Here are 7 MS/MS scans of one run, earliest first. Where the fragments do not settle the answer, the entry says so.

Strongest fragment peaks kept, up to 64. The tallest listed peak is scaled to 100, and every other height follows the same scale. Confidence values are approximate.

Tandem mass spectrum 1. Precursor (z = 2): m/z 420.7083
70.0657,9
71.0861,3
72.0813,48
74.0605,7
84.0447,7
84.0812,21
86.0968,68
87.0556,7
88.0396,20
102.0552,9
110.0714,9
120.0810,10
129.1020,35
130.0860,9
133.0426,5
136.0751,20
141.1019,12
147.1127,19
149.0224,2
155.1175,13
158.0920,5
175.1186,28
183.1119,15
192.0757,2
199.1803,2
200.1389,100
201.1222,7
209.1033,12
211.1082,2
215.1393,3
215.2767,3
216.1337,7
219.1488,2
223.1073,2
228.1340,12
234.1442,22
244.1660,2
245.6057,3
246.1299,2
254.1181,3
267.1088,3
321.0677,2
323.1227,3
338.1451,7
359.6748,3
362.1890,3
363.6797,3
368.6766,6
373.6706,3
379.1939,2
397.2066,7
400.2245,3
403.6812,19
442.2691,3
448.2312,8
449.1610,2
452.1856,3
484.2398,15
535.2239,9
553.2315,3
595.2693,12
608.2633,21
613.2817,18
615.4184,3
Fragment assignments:
147.1127 → y1
234.1442 → y2
397.2066 → y3
484.2398 → y4
613.2817 → y5
228.1340 → b2
129.1020 → y1-H2O
130.0860 → y1-NH3
216.1337 → y2-H2O
379.1939 → y3-H2O
595.2693 → y5-H2O
211.1082 → b2-NH3
87.0556 → a1
200.1389 → a2
84.0447 → imm. E-H2O
84.0812 → imm. K-NH3
86.0968 → imm. L/I
102.0552 → imm. E
136.0751 → imm. Y
Sequence: NIESYSK
Certainty: 90%
PTMs: none
Error: -0.5 ppm
Bond coverage: 5 of 6
From protein: Dolichyl-diphosphooligosaccharide--protein glycosyltransferase subunit 1 (100116460, A0A7M7J4Z7)
Species: Nasonia vitripennis

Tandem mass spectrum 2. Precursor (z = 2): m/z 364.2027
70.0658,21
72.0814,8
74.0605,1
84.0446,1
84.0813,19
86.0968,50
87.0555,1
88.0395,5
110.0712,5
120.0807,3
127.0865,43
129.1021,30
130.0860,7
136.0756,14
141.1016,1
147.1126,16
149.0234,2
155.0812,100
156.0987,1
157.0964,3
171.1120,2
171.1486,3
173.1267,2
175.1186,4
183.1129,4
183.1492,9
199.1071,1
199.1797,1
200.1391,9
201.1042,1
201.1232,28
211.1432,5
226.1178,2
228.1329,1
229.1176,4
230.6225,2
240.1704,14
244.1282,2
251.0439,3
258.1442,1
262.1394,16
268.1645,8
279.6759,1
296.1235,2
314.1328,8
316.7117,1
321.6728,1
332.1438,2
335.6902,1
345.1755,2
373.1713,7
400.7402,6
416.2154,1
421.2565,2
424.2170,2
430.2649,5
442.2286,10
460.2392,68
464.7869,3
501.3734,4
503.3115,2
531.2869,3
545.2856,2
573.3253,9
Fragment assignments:
147.1126 → y1
262.1394 → y2
460.2392 → y4
230.6225 → y4++
573.3253 → y5
335.6902 → y6++
155.0812 → b2
268.1645 → b3
129.1021 → y1-H2O
130.0860 → y1-NH3
244.1282 → y2-H2O
345.1755 → y3-H2O
442.2286 → y4-H2O
127.0865 → a2
240.1704 → a3
171.1120 → PT-CO internal
183.1492 → PI-CO internal
199.1071 → PT internal
211.1432 → PI internal
296.1235 → PTD-H2O internal
314.1328 → PTD internal
70.0658 → imm. P
74.0605 → imm. T
84.0813 → imm. K-NH3
86.0968 → imm. L/I
88.0395 → imm. D
Sequence: GPIPTDK
Certainty: 70%
Could also be: something unlisted [30%]

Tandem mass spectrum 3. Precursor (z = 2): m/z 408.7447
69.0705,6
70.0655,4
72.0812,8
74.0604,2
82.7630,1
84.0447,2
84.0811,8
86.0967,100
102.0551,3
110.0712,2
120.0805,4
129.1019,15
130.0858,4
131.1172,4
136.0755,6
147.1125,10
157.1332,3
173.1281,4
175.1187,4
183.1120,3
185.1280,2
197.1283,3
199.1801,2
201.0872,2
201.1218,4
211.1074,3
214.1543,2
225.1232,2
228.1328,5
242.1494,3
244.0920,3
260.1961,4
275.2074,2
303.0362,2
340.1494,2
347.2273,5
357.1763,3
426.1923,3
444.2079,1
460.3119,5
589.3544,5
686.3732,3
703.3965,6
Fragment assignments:
147.1125 → y1
260.1961 → y2
347.2273 → y3
460.3119 → y4
589.3544 → y5
703.3965 → y6
228.1328 → b2
357.1763 → b3
129.1019 → y1-H2O
130.0858 → y1-NH3
686.3732 → y6-NH3
211.1074 → b2-NH3
340.1494 → b3-NH3
173.1281 → LS-CO internal
183.1120 → LS-H2O internal
201.1218 → LS internal
244.0920 → NE internal
444.2079 → NELS internal
84.0447 → imm. E-H2O
84.0811 → imm. K-NH3
86.0967 → imm. L/I
102.0551 → imm. E
Sequence: INELSIK
Certainty: 95%
PTMs: none
Error: -0.5 ppm
Bond coverage: 6 of 6
From protein: T-complex protein 1 subunit eta (A0A7M6UCQ1)
Species: Nasonia vitripennis

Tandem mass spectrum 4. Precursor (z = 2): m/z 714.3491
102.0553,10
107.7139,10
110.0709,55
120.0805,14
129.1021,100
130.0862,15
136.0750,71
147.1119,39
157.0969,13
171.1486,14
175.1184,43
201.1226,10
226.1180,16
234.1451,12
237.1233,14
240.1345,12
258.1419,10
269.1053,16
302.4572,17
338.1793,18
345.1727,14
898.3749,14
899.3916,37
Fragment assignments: none
Sequence: no reliable match

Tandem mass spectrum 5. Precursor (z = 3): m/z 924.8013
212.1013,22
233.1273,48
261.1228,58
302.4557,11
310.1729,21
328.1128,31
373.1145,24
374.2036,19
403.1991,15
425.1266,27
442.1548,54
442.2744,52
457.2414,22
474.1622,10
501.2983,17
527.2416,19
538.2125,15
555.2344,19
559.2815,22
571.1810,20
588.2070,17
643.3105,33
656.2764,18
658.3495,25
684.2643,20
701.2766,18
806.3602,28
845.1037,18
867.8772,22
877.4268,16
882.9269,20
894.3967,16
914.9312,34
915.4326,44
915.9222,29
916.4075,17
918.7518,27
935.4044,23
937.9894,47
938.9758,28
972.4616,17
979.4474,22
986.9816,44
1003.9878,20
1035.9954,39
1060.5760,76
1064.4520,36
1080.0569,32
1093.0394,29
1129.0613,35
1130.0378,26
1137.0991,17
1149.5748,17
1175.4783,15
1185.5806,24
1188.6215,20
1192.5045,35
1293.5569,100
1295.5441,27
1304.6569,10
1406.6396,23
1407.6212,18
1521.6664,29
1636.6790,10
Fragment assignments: none
Sequence: unknown
Part of the spectrum fits: NPDDITQEEYGEFYK/2 at m/z 924.40, with b2 212.1013, b4 442.1548, y3 457.2414, y5 643.3105, y8 1064.4520, y10 1293.5569, y11 1406.6396, y12 1521.6664

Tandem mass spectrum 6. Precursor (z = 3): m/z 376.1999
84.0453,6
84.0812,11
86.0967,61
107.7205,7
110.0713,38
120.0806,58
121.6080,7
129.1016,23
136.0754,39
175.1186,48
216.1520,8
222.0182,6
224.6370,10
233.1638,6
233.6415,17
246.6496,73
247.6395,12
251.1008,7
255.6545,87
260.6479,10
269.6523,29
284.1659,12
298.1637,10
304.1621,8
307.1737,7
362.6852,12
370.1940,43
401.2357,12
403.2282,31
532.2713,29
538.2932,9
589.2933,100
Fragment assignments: none
Sequence: no reliable match

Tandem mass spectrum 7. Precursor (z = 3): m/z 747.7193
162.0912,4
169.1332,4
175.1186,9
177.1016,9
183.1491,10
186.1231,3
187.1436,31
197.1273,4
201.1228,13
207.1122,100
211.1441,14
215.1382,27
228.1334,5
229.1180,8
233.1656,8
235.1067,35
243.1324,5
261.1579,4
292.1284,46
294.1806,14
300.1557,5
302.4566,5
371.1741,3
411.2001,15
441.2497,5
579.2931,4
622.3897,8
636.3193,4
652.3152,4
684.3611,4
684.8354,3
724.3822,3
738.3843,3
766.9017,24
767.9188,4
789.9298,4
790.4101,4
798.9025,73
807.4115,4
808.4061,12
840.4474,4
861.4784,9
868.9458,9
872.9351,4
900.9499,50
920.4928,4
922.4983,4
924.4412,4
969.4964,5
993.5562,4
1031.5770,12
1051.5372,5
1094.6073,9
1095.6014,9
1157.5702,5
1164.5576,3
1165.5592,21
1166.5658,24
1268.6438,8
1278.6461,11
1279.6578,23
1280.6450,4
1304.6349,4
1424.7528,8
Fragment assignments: none
Sequence: unknown

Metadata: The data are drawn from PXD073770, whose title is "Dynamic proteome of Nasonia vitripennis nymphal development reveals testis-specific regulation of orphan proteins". The sample analysed here came from Nasonia vitripennis. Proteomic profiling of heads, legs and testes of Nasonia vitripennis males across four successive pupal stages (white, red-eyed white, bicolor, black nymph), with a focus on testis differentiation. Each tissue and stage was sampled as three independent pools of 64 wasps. The digest was prepared with trypsin. The spectra were recorded on Q Exactive HF.